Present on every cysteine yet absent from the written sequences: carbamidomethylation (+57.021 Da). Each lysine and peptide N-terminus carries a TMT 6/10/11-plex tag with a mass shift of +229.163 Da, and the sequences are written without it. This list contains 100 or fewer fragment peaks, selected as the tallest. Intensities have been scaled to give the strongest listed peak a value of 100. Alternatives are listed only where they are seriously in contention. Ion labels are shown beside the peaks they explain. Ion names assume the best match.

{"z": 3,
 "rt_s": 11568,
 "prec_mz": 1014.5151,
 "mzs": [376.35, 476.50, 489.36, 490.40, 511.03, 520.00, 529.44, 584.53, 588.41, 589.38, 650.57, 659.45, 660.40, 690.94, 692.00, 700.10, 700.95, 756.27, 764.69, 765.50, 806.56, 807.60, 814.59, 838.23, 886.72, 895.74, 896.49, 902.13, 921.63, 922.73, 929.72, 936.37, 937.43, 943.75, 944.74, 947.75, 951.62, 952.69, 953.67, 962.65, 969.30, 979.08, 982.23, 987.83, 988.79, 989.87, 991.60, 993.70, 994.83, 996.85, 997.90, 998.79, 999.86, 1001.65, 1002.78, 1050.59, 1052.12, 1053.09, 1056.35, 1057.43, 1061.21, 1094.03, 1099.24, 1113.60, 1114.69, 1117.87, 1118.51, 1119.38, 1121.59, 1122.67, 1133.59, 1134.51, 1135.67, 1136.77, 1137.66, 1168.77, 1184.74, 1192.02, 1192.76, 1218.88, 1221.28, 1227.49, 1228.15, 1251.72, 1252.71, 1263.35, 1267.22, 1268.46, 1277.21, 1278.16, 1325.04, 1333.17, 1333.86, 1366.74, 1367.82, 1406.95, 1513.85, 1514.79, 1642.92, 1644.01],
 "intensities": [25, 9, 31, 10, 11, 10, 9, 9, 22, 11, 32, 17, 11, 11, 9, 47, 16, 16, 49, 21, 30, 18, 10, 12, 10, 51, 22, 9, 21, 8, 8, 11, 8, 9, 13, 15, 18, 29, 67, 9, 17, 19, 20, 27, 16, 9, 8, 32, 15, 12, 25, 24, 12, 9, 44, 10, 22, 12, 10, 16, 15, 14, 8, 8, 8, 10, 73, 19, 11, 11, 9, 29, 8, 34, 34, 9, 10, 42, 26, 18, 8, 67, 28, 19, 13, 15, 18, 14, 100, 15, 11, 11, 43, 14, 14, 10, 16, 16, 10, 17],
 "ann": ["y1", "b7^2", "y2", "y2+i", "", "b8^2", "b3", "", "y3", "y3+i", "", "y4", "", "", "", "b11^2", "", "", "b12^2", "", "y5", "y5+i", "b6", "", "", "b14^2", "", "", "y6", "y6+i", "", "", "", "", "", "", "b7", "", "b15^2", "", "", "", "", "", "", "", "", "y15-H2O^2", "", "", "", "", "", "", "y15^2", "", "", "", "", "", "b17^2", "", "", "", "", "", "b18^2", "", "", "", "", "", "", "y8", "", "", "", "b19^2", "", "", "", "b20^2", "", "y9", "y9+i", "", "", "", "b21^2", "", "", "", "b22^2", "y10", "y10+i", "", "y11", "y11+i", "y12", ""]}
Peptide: SIVNNGHSFN[+0.9840]VEFDDSQDFAVLK - 45%; alternatively SIVNN[+0.9840]GHSFNVEFDDSQDFAVLK - 30%; alternatively SIVNNGHSFNVEFDDSQ[+0.9840]DFAVLK - 10%
Organism: Rattus norvegicus

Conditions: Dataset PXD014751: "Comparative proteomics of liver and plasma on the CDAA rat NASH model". The biological source of the sample is Rattus norvegicus. Digestion of the proteins employed trypsin. MS/MS on Orbitrap Fusion Lumos, fragmentation by CID. Fragment tolerance: 0.5 m/z.